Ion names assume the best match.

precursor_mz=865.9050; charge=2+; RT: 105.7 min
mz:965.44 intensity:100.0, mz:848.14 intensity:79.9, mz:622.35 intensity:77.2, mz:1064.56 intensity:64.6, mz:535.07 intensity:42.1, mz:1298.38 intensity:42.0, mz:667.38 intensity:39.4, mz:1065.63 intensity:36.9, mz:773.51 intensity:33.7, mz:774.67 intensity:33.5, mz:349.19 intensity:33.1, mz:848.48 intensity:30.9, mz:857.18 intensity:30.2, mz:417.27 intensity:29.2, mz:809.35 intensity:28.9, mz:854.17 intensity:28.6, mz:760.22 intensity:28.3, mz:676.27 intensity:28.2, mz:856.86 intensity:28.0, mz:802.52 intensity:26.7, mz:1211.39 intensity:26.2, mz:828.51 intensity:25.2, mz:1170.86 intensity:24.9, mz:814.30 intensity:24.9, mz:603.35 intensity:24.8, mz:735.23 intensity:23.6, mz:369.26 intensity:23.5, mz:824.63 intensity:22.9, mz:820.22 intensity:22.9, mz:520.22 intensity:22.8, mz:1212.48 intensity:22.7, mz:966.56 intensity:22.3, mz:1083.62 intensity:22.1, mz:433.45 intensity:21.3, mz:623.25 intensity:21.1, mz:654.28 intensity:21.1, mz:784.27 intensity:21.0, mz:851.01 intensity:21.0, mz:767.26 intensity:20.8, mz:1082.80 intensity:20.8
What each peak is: 349.19 [y3], 535.07 [y5], 622.35 [y6], 735.23 [y7], 965.44 [y9], 1064.56 [y10], 1211.39 [y11], 1298.38 [y12], 809.35 [y15++], 433.45 [b4], 520.22 [b5], 667.38 [b6], 857.18 [precursor-H2O++], 623.25 [y6 M+1], 966.56 [y9 M+1], 1065.63 [y10 M+1], 1212.48 [y11 M+1]
Shortlist:
  IGFDSFVDDLSSVDSK, 99%
Molecular formula: C76H115N17O29
Calculated mass: 1729.8047 Da
Explained intensity: 50%
Bonds covered: 9 of 15
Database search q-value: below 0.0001
Precursor neutral mass: 1729.795 Da
Order taken from the database: G2-D4, S12-V13, D14-K16

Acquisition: The sample originates from Prymnesium parvum. The sample: strain: 12B1; material: lyophilized cell pellet; extract: tryptic peptides (urea/SDS lysate). Peptides were produced with trypsin as the protease. Peptides were fragmented with CID and the spectra were recorded on Orbitrap Fusion. Expect fragment mass errors of up to 0.5 m/z.